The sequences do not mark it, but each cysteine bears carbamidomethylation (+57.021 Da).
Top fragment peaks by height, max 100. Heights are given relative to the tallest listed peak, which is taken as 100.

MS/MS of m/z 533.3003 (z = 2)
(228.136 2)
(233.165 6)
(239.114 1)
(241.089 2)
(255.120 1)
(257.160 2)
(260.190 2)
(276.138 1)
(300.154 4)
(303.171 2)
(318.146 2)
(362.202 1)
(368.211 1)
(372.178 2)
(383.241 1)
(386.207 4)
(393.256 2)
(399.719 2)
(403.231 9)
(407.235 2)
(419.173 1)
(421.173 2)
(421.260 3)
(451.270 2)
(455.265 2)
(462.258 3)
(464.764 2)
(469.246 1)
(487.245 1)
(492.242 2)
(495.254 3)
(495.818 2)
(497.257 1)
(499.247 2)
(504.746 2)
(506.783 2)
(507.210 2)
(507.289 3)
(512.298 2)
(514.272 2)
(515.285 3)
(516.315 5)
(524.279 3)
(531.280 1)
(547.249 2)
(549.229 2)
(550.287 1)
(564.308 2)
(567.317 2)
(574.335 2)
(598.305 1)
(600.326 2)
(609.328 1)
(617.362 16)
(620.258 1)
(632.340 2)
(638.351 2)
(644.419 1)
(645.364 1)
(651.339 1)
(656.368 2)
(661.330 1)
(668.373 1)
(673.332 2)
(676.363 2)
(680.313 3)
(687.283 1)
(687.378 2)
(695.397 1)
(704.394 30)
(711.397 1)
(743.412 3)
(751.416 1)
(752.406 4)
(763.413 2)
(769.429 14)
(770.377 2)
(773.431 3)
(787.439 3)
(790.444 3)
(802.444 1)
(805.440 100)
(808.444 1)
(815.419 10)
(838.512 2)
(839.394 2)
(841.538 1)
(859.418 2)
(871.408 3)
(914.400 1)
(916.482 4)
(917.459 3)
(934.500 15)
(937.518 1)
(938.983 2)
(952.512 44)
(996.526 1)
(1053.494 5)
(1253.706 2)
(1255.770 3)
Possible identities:
1. IFTSTIQQK (99%)
Precursor error: -0.5 ppm
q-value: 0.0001
Ions assigned:
* 233.17 = a2
* 257.16 = y2-H2O
* 386.21 = y3-NH3
* 403.23 = y3
* 516.32 = y4
* 550.29 = b5
* 617.36 = y5
* 645.36 = b6-H2O
* 704.39 = y6
* 787.44 = y7-H2O
* 805.44 = y7
* 934.50 = y8-H2O
* 952.51 = y8

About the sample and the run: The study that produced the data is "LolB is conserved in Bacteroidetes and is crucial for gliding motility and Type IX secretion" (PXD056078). Sample from Flavobacterium johnsoniae. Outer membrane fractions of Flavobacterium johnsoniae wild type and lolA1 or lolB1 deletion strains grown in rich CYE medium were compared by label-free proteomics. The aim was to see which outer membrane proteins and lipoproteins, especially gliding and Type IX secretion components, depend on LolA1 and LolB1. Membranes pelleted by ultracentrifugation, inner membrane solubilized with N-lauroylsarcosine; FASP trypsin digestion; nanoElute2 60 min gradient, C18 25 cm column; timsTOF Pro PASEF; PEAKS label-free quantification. The protease used was trypsin. Analysis was carried out on timsTOF Pro.